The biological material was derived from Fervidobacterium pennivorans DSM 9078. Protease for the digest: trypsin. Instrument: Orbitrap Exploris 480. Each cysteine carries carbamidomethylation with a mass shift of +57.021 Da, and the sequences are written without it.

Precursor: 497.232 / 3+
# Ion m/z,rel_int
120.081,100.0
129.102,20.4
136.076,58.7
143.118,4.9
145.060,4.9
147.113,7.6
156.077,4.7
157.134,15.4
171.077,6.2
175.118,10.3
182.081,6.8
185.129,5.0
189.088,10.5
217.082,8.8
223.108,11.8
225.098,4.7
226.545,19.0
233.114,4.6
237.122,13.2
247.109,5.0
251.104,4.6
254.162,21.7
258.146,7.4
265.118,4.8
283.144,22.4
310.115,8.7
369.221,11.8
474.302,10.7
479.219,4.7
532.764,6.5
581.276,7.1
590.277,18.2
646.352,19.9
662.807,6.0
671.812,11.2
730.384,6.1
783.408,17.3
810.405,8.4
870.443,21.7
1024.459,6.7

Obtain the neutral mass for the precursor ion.
Take the m/z, subtract 1.00728, multiply what remains by 3, and you get 1488.674 Da.

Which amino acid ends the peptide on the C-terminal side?
R, that is, arginine.

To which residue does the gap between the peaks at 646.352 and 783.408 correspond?
The separation is 137.056, consistent with histidine (H) at residue mass 137.059.

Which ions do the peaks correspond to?
120.08 [F immonium], 136.08 [Y immonium], 283.14 [a2], 870.44 [y8], 646.35 [y6], 590.28 [y11^2+], 783.41 [y7], 671.81 [y12^2+], 474.30 [y4], 175.12 [y1], 310.12 [int(DGH)], 581.28 [y11-18^2+], 532.76 [y10^2+], 662.81 [y12-18^2+], 225.10 [int(HS)]

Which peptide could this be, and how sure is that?
FYDGHSHGDVISR (almost certain, 99%)